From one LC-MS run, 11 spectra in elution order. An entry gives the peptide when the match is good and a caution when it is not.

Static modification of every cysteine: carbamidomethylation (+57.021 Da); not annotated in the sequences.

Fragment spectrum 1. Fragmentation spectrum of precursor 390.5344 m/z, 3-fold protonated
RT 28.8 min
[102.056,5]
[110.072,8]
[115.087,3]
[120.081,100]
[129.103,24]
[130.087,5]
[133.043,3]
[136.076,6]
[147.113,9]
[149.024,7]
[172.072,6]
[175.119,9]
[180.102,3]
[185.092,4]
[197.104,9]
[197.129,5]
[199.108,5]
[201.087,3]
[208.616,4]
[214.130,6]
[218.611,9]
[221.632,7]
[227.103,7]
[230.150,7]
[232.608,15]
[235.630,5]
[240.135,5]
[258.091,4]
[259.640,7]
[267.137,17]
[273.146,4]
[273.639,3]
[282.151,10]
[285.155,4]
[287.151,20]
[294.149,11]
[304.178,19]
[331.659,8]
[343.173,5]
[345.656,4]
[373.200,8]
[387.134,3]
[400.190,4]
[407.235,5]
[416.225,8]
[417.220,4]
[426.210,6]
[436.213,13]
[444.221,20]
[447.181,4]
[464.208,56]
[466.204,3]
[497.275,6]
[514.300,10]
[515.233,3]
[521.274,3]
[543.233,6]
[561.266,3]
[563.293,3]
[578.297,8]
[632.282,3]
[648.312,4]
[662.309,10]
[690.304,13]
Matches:
1) GRETFGNIM[Oxidation]K picked at isotope +1 (prob. 0.99)
Fragment matches:
[102.056,5] imm. E
[110.072,8] n/a
[115.087,3] n/a
[120.081,100] imm. F
[129.103,24] y1-H2O
[130.087,5] y1-NH3
[133.043,3] n/a
[136.076,6] n/a
[147.113,9] y1
[149.024,7] n/a
[172.072,6] n/a
[175.119,9] n/a
[180.102,3] n/a
[185.092,4] n/a
[197.104,9] b2-NH3
[197.129,5] n/a
[199.108,5] n/a
[201.087,3] n/a
[208.616,4] n/a
[214.130,6] b2
[218.611,9] n/a
[221.632,7] n/a
[227.103,7] n/a
[230.150,7] y2-CH4SO
[232.608,15] n/a
[235.630,5] n/a
[240.135,5] n/a
[258.091,4] n/a
[259.640,7] n/a
[267.137,17] n/a
[273.146,4] n/a
[273.639,3] n/a
[282.151,10] n/a
[285.155,4] internal GNI
[287.151,20] n/a
[294.149,11] y2
[304.178,19] n/a
[331.659,8] n/a
[343.173,5] b3
[345.656,4] n/a
[373.200,8] n/a
[387.134,3] n/a
[400.190,4] n/a
[407.235,5] y3
[416.225,8] a4
[417.220,4] n/a
[426.210,6] b4-H2O
[436.213,13] n/a
[444.221,20] b4
[447.181,4] n/a
[464.208,56] n/a
[466.204,3] n/a
[497.275,6] n/a
[514.300,10] y5-CH4SO
[515.233,3] n/a
[521.274,3] y4
[543.233,6] n/a
[561.266,3] y5-NH3
[563.293,3] n/a
[578.297,8] y5
[632.282,3] n/a
[648.312,4] b6
[662.309,10] n/a
[690.304,13] n/a

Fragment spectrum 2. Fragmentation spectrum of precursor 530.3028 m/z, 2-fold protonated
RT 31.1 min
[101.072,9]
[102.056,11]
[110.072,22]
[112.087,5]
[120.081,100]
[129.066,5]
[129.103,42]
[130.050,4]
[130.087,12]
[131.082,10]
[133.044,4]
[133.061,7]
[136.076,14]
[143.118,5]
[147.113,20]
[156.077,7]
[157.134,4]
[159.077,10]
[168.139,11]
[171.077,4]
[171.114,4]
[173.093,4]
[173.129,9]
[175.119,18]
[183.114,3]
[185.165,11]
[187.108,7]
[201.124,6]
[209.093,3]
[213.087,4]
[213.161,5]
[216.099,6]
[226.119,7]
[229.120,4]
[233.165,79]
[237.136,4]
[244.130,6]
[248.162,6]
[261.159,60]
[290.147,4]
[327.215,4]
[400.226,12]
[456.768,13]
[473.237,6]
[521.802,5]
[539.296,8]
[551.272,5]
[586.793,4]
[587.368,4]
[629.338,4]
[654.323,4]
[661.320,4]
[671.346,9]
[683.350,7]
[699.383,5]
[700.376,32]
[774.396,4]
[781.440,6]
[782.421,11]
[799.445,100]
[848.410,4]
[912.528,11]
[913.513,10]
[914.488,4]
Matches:
1) FLVARPDNK (prob. 0.99)
Fragment matches:
[101.072,9] n/a
[102.056,11] n/a
[110.072,22] n/a
[112.087,5] imm. R-NH3
[120.081,100] imm. F
[129.066,5] n/a
[129.103,42] y1-H2O
[130.050,4] n/a
[130.087,12] y1-NH3
[131.082,10] n/a
[133.044,4] n/a
[133.061,7] n/a
[136.076,14] n/a
[143.118,5] internal VA-CO
[147.113,20] y1
[156.077,7] n/a
[157.134,4] n/a
[159.077,10] n/a
[168.139,11] n/a
[171.077,4] n/a
[171.114,4] internal VA
[173.093,4] n/a
[173.129,9] n/a
[175.119,18] n/a
[183.114,3] n/a
[185.165,11] internal LV-CO
[187.108,7] n/a
[201.124,6] n/a
[209.093,3] n/a
[213.087,4] internal PD
[213.161,5] internal LV
[216.099,6] n/a
[226.119,7] n/a
[229.120,4] n/a
[233.165,79] a2
[237.136,4] n/a
[244.130,6] y2-NH3
[248.162,6] n/a
[261.159,60] b2
[290.147,4] n/a
[327.215,4] internal VAR
[400.226,12] b7²⁺
[456.768,13] y8²⁺
[473.237,6] y4
[521.802,5] n/a
[539.296,8] n/a
[551.272,5] n/a
[586.793,4] n/a
[587.368,4] b5
[629.338,4] y5
[654.323,4] n/a
[661.320,4] n/a
[671.346,9] n/a
[683.350,7] y6-NH3
[699.383,5] n/a
[700.376,32] y6
[774.396,4] n/a
[781.440,6] b7-H2O
[782.421,11] b7-NH3
[799.445,100] b7
[848.410,4] n/a
[912.528,11] y8
[913.513,10] n/a
[914.488,4] n/a

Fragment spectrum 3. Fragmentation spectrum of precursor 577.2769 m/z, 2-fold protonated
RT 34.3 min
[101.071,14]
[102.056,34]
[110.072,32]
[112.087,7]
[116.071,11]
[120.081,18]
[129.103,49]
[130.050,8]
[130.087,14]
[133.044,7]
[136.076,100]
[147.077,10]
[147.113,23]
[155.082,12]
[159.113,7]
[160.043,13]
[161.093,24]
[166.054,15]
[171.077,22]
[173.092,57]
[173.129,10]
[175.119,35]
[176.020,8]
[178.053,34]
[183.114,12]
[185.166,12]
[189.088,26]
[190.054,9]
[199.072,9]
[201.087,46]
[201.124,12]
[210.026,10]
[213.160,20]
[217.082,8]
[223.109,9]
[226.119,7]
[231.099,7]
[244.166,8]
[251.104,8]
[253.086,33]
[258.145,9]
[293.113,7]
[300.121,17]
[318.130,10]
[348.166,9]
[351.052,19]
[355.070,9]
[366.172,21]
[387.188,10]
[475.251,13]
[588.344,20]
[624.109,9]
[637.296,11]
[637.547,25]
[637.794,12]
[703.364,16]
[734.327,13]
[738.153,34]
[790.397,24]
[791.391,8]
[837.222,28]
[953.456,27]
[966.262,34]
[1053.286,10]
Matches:
1) AEYSDLAQEK (prob. 0.99)
Fragment matches:
[101.071,14] imm. Q
[102.056,34] imm. E
[110.072,32] n/a
[112.087,7] n/a
[116.071,11] n/a
[120.081,18] n/a
[129.103,49] y1-H2O
[130.050,8] n/a
[130.087,14] y1-NH3
[133.044,7] n/a
[136.076,100] imm. Y
[147.077,10] n/a
[147.113,23] y1
[155.082,12] n/a
[159.113,7] n/a
[160.043,13] n/a
[161.093,24] n/a
[166.054,15] n/a
[171.077,22] n/a
[173.092,57] a2
[173.129,10] n/a
[175.119,35] n/a
[176.020,8] n/a
[178.053,34] n/a
[183.114,12] n/a
[185.166,12] n/a
[189.088,26] n/a
[190.054,9] n/a
[199.072,9] n/a
[201.087,46] b2
[201.124,12] n/a
[210.026,10] n/a
[213.160,20] n/a
[217.082,8] n/a
[223.109,9] n/a
[226.119,7] n/a
[231.099,7] n/a
[244.166,8] n/a
[251.104,8] n/a
[253.086,33] n/a
[258.145,9] y2-H2O
[293.113,7] n/a
[300.121,17] n/a
[318.130,10] n/a
[348.166,9] n/a
[351.052,19] n/a
[355.070,9] n/a
[366.172,21] n/a
[387.188,10] y3-NH3
[475.251,13] y4
[588.344,20] n/a
[624.109,9] n/a
[637.296,11] n/a
[637.547,25] n/a
[637.794,12] n/a
[703.364,16] y6
[734.327,13] n/a
[738.153,34] n/a
[790.397,24] y7
[791.391,8] n/a
[837.222,28] n/a
[953.456,27] y8
[966.262,34] n/a
[1053.286,10] n/a

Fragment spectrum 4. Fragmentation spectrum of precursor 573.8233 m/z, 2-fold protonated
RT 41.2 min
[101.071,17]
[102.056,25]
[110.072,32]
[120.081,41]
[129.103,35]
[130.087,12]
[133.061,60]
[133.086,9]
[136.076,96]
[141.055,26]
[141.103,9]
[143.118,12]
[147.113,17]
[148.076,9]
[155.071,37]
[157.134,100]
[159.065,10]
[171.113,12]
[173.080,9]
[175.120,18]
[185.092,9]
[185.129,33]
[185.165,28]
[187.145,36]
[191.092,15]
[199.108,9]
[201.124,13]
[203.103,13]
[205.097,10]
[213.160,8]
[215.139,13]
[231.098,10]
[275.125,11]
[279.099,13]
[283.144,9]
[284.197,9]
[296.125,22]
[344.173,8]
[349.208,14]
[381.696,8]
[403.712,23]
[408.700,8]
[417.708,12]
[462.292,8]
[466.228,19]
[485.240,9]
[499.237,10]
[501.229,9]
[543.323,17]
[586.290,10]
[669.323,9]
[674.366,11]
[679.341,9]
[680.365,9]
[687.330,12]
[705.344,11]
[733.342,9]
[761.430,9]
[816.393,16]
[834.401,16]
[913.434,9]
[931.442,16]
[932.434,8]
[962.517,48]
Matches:
1) AISNDALLTTK (prob. 0.90)
Fragment matches:
[101.071,17] n/a
[102.056,25] n/a
[110.072,32] n/a
[120.081,41] n/a
[129.103,35] y1-H2O
[130.087,12] y1-NH3
[133.061,60] n/a
[133.086,9] n/a
[136.076,96] n/a
[141.055,26] n/a
[141.103,9] n/a
[143.118,12] n/a
[147.113,17] y1
[148.076,9] n/a
[155.071,37] n/a
[157.134,100] a2
[159.065,10] n/a
[171.113,12] n/a
[173.080,9] n/a
[175.120,18] n/a
[185.092,9] n/a
[185.129,33] b2
[185.165,28] n/a
[187.145,36] n/a
[191.092,15] n/a
[199.108,9] n/a
[201.124,13] n/a
[203.103,13] n/a
[205.097,10] n/a
[213.160,8] n/a
[215.139,13] n/a
[231.098,10] n/a
[275.125,11] n/a
[279.099,13] n/a
[283.144,9] n/a
[284.197,9] n/a
[296.125,22] n/a
[344.173,8] n/a
[349.208,14] y3
[381.696,8] n/a
[403.712,23] n/a
[408.700,8] n/a
[417.708,12] n/a
[462.292,8] y4
[466.228,19] n/a
[485.240,9] n/a
[499.237,10] n/a
[501.229,9] b5
[543.323,17] n/a
[586.290,10] n/a
[669.323,9] n/a
[674.366,11] n/a
[679.341,9] n/a
[680.365,9] n/a
[687.330,12] n/a
[705.344,11] n/a
[733.342,9] n/a
[761.430,9] n/a
[816.393,16] n/a
[834.401,16] n/a
[913.434,9] n/a
[931.442,16] n/a
[932.434,8] n/a
[962.517,48] y9

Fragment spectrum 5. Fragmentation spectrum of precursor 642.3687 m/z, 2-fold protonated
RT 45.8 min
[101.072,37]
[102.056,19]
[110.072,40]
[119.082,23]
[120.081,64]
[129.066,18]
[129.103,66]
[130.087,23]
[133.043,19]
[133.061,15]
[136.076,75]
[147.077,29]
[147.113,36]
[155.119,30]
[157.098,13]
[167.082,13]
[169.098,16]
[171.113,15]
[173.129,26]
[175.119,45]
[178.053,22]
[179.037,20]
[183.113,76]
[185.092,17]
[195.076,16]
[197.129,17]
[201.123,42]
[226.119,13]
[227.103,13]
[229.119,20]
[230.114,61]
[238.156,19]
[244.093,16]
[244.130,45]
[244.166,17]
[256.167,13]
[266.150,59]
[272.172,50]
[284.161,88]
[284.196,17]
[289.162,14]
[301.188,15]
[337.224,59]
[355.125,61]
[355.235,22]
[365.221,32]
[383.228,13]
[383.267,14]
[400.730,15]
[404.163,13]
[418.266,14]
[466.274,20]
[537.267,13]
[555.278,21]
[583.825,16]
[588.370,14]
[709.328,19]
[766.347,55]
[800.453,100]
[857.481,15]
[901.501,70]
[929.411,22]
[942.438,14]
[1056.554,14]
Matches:
1) [Delta:H(2)C(2)]-VGTVTPDVATAVK (prob. 0.85)
2) something unlisted (prob. 0.15)
Fragment matches:
[101.072,37] n/a
[102.056,19] n/a
[110.072,40] n/a
[119.082,23] n/a
[120.081,64] n/a
[129.066,18] n/a
[129.103,66] y1-H2O
[130.087,23] y1-NH3
[133.043,19] n/a
[133.061,15] n/a
[136.076,75] n/a
[147.077,29] n/a
[147.113,36] y1
[155.119,30] a2
[157.098,13] n/a
[167.082,13] n/a
[169.098,16] n/a
[171.113,15] n/a
[173.129,26] n/a
[175.119,45] n/a
[178.053,22] n/a
[179.037,20] n/a
[183.113,76] b2
[185.092,17] n/a
[195.076,16] n/a
[197.129,17] n/a
[201.123,42] n/a
[226.119,13] internal ATA-H2O
[227.103,13] n/a
[229.119,20] n/a
[230.114,61] n/a
[238.156,19] n/a
[244.093,16] n/a
[244.130,45] internal ATA
[244.166,17] n/a
[256.167,13] a3
[266.150,59] b3-H2O
[272.172,50] n/a
[284.161,88] b3
[284.196,17] n/a
[289.162,14] n/a
[301.188,15] n/a
[337.224,59] n/a
[355.125,61] n/a
[355.235,22] a4
[365.221,32] b4-H2O
[383.228,13] b4
[383.267,14] n/a
[400.730,15] y8²⁺
[404.163,13] n/a
[418.266,14] y4
[466.274,20] n/a
[537.267,13] n/a
[555.278,21] internal PDVATA
[583.825,16] n/a
[588.370,14] y6
[709.328,19] n/a
[766.347,55] n/a
[800.453,100] y8
[857.481,15] n/a
[901.501,70] y9
[929.411,22] n/a
[942.438,14] n/a
[1056.554,14] n/a

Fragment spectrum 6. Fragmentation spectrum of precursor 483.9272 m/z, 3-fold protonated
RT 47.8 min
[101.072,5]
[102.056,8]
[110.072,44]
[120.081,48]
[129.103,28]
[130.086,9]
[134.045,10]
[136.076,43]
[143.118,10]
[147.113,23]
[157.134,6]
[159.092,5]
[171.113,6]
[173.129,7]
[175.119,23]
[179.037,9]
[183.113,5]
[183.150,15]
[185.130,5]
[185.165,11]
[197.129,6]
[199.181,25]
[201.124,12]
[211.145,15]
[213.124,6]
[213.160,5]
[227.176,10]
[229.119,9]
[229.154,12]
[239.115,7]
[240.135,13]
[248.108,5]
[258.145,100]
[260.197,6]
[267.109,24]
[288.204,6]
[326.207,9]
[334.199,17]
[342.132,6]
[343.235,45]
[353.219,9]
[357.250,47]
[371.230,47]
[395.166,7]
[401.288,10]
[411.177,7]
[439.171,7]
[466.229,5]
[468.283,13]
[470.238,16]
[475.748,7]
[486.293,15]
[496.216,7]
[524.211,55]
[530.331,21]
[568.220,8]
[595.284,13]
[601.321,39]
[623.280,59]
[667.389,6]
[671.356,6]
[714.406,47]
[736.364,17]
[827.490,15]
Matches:
1) HEGGE[Methyl]VLLDEPLK (prob. 0.75)
2) something unlisted (prob. 0.25)
Fragment matches:
[101.072,5] n/a
[102.056,8] imm. E
[110.072,44] imm. H
[120.081,48] n/a
[129.103,28] y1-H2O
[130.086,9] y1-NH3
[134.045,10] n/a
[136.076,43] n/a
[143.118,10] n/a
[147.113,23] y1
[157.134,6] n/a
[159.092,5] n/a
[171.113,6] n/a
[173.129,7] n/a
[175.119,23] n/a
[179.037,9] n/a
[183.113,5] n/a
[183.150,15] n/a
[185.130,5] n/a
[185.165,11] n/a
[197.129,6] n/a
[199.181,25] n/a
[201.124,12] n/a
[211.145,15] n/a
[213.124,6] n/a
[213.160,5] n/a
[227.176,10] n/a
[229.119,9] n/a
[229.154,12] n/a
[239.115,7] a2
[240.135,13] n/a
[248.108,5] n/a
[258.145,100] n/a
[260.197,6] y2
[267.109,24] b2
[288.204,6] n/a
[326.207,9] n/a
[334.199,17] n/a
[342.132,6] internal DEP
[343.235,45] n/a
[353.219,9] n/a
[357.250,47] y3
[371.230,47] n/a
[395.166,7] n/a
[401.288,10] n/a
[411.177,7] n/a
[439.171,7] n/a
[466.229,5] n/a
[468.283,13] y4-H2O
[470.238,16] n/a
[475.748,7] n/a
[486.293,15] y4
[496.216,7] a5
[524.211,55] b5
[530.331,21] n/a
[568.220,8] n/a
[595.284,13] a6
[601.321,39] y5
[623.280,59] b6
[667.389,6] n/a
[671.356,6] n/a
[714.406,47] y6
[736.364,17] b7
[827.490,15] y7

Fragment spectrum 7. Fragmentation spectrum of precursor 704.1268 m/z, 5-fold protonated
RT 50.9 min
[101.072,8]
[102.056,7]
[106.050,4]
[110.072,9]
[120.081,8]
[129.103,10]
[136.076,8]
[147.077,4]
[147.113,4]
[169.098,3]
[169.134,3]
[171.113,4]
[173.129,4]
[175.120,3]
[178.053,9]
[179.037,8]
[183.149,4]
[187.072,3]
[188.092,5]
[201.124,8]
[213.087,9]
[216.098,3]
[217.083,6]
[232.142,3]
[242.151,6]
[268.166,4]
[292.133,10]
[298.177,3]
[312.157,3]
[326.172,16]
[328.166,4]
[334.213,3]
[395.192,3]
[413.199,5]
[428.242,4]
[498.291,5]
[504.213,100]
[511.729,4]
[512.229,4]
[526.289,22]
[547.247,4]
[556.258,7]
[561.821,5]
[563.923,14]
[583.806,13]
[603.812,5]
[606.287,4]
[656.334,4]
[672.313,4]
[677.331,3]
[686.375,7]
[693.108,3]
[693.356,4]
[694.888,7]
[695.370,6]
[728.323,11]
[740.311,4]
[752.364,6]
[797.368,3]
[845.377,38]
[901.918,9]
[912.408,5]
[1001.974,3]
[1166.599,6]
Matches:
1) SERPEEPSQASDAESLLPIDEHVEEGHDAEGR picked at isotope +1 (prob. 0.90)
Fragment matches:
[101.072,8] imm. Q
[102.056,7] imm. E
[106.050,4] n/a
[110.072,9] imm. H
[120.081,8] n/a
[129.103,10] n/a
[136.076,8] n/a
[147.077,4] n/a
[147.113,4] n/a
[169.098,3] n/a
[169.134,3] n/a
[171.113,4] n/a
[173.129,4] n/a
[175.120,3] y1
[178.053,9] n/a
[179.037,8] n/a
[183.149,4] n/a
[187.072,3] n/a
[188.092,5] n/a
[201.124,8] n/a
[213.087,9] n/a
[216.098,3] n/a
[217.083,6] b2
[232.142,3] y2
[242.151,6] n/a
[268.166,4] n/a
[292.133,10] n/a
[298.177,3] n/a
[312.157,3] n/a
[326.172,16] internal PID
[328.166,4] n/a
[334.213,3] n/a
[395.192,3] n/a
[413.199,5] n/a
[428.242,4] n/a
[498.291,5] n/a
[504.213,100] n/a
[511.729,4] b9-H2O²⁺
[512.229,4] b9-NH3²⁺
[526.289,22] n/a
[547.247,4] y5
[556.258,7] b10²⁺
[561.821,5] n/a
[563.923,14] y15³⁺
[583.806,13] n/a
[603.812,5] n/a
[606.287,4] n/a
[656.334,4] n/a
[672.313,4] n/a
[677.331,3] n/a
[686.375,7] n/a
[693.108,3] n/a
[693.356,4] n/a
[694.888,7] n/a
[695.370,6] n/a
[728.323,11] b6
[740.311,4] y13²⁺
[752.364,6] n/a
[797.368,3] n/a
[845.377,38] y15²⁺
[901.918,9] y16²⁺
[912.408,5] b8
[1001.974,3] y18²⁺
[1166.599,6] n/a

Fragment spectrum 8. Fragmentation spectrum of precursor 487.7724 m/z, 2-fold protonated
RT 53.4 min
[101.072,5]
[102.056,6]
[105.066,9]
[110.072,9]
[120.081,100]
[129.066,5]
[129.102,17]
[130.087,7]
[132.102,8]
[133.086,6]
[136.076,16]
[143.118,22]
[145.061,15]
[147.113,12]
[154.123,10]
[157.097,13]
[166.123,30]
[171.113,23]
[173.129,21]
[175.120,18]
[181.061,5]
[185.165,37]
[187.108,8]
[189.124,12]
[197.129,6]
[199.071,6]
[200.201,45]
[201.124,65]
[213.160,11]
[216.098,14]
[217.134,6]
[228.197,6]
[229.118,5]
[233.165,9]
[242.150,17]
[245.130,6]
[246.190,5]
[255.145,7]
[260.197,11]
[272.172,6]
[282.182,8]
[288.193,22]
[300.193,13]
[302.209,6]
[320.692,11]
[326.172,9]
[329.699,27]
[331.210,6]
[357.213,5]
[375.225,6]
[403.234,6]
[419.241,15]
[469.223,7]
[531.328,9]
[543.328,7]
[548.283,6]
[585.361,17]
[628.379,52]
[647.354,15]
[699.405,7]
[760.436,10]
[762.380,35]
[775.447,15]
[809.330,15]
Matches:
1) VIDVEFPR (prob. 0.95)
Fragment matches:
[101.072,5] n/a
[102.056,6] imm. E
[105.066,9] n/a
[110.072,9] n/a
[120.081,100] imm. F
[129.066,5] n/a
[129.102,17] n/a
[130.087,7] n/a
[132.102,8] n/a
[133.086,6] n/a
[136.076,16] n/a
[143.118,22] n/a
[145.061,15] n/a
[147.113,12] n/a
[154.123,10] n/a
[157.097,13] n/a
[166.123,30] n/a
[171.113,23] n/a
[173.129,21] n/a
[175.120,18] y1
[181.061,5] n/a
[185.165,37] a2
[187.108,8] n/a
[189.124,12] n/a
[197.129,6] n/a
[199.071,6] n/a
[200.201,45] n/a
[201.124,65] n/a
[213.160,11] b2
[216.098,14] n/a
[217.134,6] n/a
[228.197,6] n/a
[229.118,5] n/a
[233.165,9] n/a
[242.150,17] n/a
[245.130,6] n/a
[246.190,5] n/a
[255.145,7] y2-NH3
[260.197,11] n/a
[272.172,6] y2
[282.182,8] n/a
[288.193,22] n/a
[300.193,13] a3
[302.209,6] n/a
[320.692,11] n/a
[326.172,9] n/a
[329.699,27] n/a
[331.210,6] n/a
[357.213,5] n/a
[375.225,6] n/a
[403.234,6] n/a
[419.241,15] y3
[469.223,7] n/a
[531.328,9] n/a
[543.328,7] n/a
[548.283,6] y4
[585.361,17] n/a
[628.379,52] n/a
[647.354,15] y5
[699.405,7] n/a
[760.436,10] n/a
[762.380,35] y6
[775.447,15] n/a
[809.330,15] n/a

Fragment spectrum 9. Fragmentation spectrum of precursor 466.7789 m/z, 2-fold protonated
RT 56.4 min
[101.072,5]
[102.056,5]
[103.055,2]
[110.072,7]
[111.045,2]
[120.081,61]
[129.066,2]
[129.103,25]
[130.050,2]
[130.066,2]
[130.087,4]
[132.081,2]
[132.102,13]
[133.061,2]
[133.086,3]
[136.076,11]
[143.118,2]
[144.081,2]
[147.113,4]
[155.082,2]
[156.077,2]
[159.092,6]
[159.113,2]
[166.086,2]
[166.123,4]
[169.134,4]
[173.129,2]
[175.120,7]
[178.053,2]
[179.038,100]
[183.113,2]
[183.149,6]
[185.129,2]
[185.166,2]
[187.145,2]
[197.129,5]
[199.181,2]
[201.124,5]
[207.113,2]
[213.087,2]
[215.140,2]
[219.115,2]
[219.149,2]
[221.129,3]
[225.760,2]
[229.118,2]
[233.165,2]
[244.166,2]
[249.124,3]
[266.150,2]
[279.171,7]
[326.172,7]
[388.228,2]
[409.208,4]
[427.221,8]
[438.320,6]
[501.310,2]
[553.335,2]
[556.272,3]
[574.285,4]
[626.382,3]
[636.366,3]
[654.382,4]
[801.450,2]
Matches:
1) KVPVETFL (prob. 0.25)
2) something unlisted (prob. 0.75)
Fragment matches:
[101.072,5] n/a
[102.056,5] imm. E
[103.055,2] n/a
[110.072,7] n/a
[111.045,2] n/a
[120.081,61] imm. F
[129.066,2] n/a
[129.103,25] n/a
[130.050,2] n/a
[130.066,2] n/a
[130.087,4] n/a
[132.081,2] n/a
[132.102,13] y1
[133.061,2] n/a
[133.086,3] n/a
[136.076,11] n/a
[143.118,2] n/a
[144.081,2] n/a
[147.113,4] n/a
[155.082,2] n/a
[156.077,2] n/a
[159.092,6] n/a
[159.113,2] n/a
[166.086,2] n/a
[166.123,4] n/a
[169.134,4] n/a
[173.129,2] n/a
[175.120,7] n/a
[178.053,2] n/a
[179.038,100] n/a
[183.113,2] n/a
[183.149,6] n/a
[185.129,2] n/a
[185.166,2] n/a
[187.145,2] n/a
[197.129,5] n/a
[199.181,2] n/a
[201.124,5] n/a
[207.113,2] n/a
[213.087,2] n/a
[215.140,2] n/a
[219.115,2] n/a
[219.149,2] n/a
[221.129,3] n/a
[225.760,2] n/a
[229.118,2] n/a
[233.165,2] n/a
[244.166,2] n/a
[249.124,3] n/a
[266.150,2] n/a
[279.171,7] y2
[326.172,7] internal PVE
[388.228,2] n/a
[409.208,4] n/a
[427.221,8] internal PVET
[438.320,6] n/a
[501.310,2] n/a
[553.335,2] b5
[556.272,3] n/a
[574.285,4] internal PVETF
[626.382,3] n/a
[636.366,3] b6-H2O
[654.382,4] b6
[801.450,2] b7

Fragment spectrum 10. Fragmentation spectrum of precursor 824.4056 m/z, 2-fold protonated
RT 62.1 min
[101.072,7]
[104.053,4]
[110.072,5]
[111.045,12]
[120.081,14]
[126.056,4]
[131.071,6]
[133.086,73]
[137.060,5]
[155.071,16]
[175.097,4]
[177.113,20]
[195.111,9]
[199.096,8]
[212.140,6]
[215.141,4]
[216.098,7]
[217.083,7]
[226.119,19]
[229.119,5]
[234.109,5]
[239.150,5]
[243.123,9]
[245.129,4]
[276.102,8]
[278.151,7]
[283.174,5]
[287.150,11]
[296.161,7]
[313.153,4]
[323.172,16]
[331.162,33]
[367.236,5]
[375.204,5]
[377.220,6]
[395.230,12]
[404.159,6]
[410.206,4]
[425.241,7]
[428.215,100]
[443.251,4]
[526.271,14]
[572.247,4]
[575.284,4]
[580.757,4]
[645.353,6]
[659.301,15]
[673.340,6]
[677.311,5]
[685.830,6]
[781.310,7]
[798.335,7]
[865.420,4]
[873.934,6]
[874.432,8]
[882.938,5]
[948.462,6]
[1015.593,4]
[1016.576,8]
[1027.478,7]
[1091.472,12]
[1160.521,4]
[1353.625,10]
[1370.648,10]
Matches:
1) LDLTLGDM[Oxidation]IPEEER picked at isotope +1 (prob. 0.65)
2) something unlisted (prob. 0.35)
Fragment matches:
[101.072,7] n/a
[104.053,4] imm. M
[110.072,5] n/a
[111.045,12] n/a
[120.081,14] n/a
[126.056,4] n/a
[131.071,6] n/a
[133.086,73] n/a
[137.060,5] n/a
[155.071,16] n/a
[175.097,4] n/a
[177.113,20] n/a
[195.111,9] n/a
[199.096,8] n/a
[212.140,6] n/a
[215.141,4] n/a
[216.098,7] n/a
[217.083,7] n/a
[226.119,19] n/a
[229.119,5] b2
[234.109,5] n/a
[239.150,5] n/a
[243.123,9] n/a
[245.129,4] n/a
[276.102,8] n/a
[278.151,7] n/a
[283.174,5] n/a
[287.150,11] n/a
[296.161,7] n/a
[313.153,4] n/a
[323.172,16] n/a
[331.162,33] n/a
[367.236,5] n/a
[375.204,5] n/a
[377.220,6] n/a
[395.230,12] n/a
[404.159,6] n/a
[410.206,4] n/a
[425.241,7] b4-H2O
[428.215,100] n/a
[443.251,4] b4
[526.271,14] n/a
[572.247,4] n/a
[575.284,4] n/a
[580.757,4] n/a
[645.353,6] n/a
[659.301,15] y5
[673.340,6] n/a
[677.311,5] n/a
[685.830,6] n/a
[781.310,7] n/a
[798.335,7] n/a
[865.420,4] n/a
[873.934,6] n/a
[874.432,8] n/a
[882.938,5] n/a
[948.462,6] n/a
[1015.593,4] n/a
[1016.576,8] n/a
[1027.478,7] n/a
[1091.472,12] y9
[1160.521,4] n/a
[1353.625,10] n/a
[1370.648,10] n/a

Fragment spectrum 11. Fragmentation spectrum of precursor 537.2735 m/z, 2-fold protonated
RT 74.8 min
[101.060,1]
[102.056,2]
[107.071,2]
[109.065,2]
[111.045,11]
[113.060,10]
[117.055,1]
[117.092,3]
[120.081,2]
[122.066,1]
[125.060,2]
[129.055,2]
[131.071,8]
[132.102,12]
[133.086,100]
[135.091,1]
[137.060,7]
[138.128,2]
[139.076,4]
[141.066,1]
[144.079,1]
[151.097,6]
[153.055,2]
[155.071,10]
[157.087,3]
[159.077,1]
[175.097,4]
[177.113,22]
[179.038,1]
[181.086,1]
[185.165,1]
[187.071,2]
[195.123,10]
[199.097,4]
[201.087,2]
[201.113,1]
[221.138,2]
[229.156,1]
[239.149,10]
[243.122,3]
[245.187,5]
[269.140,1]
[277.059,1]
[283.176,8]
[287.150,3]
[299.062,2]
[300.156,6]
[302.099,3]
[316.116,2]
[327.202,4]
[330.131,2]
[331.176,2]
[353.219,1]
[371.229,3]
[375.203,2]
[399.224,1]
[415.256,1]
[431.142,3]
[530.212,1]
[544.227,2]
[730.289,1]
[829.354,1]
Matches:
1) ADLVDDAELL (prob. 0.75)
2) something unlisted (prob. 0.25)
Fragment matches:
[101.060,1] n/a
[102.056,2] imm. E
[107.071,2] n/a
[109.065,2] n/a
[111.045,11] n/a
[113.060,10] n/a
[117.055,1] n/a
[117.092,3] n/a
[120.081,2] n/a
[122.066,1] n/a
[125.060,2] n/a
[129.055,2] n/a
[131.071,8] n/a
[132.102,12] y1
[133.086,100] n/a
[135.091,1] n/a
[137.060,7] n/a
[138.128,2] n/a
[139.076,4] n/a
[141.066,1] n/a
[144.079,1] n/a
[151.097,6] n/a
[153.055,2] n/a
[155.071,10] n/a
[157.087,3] n/a
[159.077,1] a2
[175.097,4] n/a
[177.113,22] n/a
[179.038,1] n/a
[181.086,1] n/a
[185.165,1] n/a
[187.071,2] b2
[195.123,10] n/a
[199.097,4] n/a
[201.087,2] n/a
[201.113,1] n/a
[221.138,2] n/a
[229.156,1] n/a
[239.149,10] n/a
[243.122,3] n/a
[245.187,5] y2
[269.140,1] n/a
[277.059,1] n/a
[283.176,8] n/a
[287.150,3] n/a
[299.062,2] n/a
[300.156,6] b3
[302.099,3] n/a
[316.116,2] n/a
[327.202,4] n/a
[330.131,2] n/a
[331.176,2] n/a
[353.219,1] n/a
[371.229,3] a4
[375.203,2] n/a
[399.224,1] b4
[415.256,1] n/a
[431.142,3] n/a
[530.212,1] n/a
[544.227,2] n/a
[730.289,1] n/a
[829.354,1] b8

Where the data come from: For digestion, trypsin was used. Instrument = Q Exactive; fragmentation = HCD.